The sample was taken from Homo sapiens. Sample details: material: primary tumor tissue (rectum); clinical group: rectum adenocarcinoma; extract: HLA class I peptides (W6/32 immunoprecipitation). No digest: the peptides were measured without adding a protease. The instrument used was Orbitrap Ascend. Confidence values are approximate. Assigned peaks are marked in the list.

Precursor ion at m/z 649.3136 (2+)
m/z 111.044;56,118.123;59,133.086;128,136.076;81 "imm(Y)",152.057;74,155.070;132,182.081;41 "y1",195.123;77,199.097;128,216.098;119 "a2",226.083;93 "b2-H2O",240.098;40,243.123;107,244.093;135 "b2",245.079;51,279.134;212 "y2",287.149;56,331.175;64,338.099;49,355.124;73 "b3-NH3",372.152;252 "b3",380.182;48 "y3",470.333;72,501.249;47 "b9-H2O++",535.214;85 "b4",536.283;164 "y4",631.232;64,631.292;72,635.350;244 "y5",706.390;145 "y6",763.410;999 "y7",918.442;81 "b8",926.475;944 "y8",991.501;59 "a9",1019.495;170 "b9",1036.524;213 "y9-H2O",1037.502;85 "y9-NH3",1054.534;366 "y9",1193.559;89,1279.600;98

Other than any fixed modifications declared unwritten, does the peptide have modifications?
No reportable modification.

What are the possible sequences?
#1 NEQYGAVRTPY [very strong]

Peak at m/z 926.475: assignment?
m/z 926.475 = y8; the last 8 residues (YGAVRTPY), charge 1+.

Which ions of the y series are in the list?
y1, y2, y3, y4, y5, y6, y7, y8 and y9.